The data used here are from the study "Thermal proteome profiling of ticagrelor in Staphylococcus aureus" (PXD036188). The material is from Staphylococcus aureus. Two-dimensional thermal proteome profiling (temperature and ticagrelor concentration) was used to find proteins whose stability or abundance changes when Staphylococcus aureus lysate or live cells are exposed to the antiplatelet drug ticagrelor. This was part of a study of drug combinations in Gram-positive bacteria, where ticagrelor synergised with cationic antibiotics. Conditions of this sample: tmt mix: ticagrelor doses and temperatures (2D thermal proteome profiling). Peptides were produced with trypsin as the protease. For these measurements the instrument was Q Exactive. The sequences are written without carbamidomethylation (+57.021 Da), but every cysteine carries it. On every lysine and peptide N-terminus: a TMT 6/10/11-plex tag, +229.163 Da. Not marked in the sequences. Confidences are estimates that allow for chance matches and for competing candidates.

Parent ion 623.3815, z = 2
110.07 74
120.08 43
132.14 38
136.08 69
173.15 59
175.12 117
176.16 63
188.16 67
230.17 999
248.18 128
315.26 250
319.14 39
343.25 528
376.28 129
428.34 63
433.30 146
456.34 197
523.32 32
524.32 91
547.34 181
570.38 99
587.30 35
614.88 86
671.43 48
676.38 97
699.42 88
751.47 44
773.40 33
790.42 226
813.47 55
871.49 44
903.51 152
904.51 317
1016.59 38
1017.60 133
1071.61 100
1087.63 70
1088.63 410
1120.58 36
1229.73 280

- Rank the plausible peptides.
  - LINENGK | 0.95
- IINENGK | 0.05
Mass alone cannot separate the I and L versions.

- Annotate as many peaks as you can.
  376.28 [y1+], 433.30 [y2+], 547.34 [y3+], 676.38 [y4+], 790.42 [y5+], 903.51 [y6+], 343.25 [b1+], 456.34 [b2+], 570.38 [b3+], 699.42 [b4+], 813.47 [b5+], 773.40 [y5-NH3+], 315.26 [a1+], 428.34 [a2+], 671.43 [a4+], 230.17 [tag ion]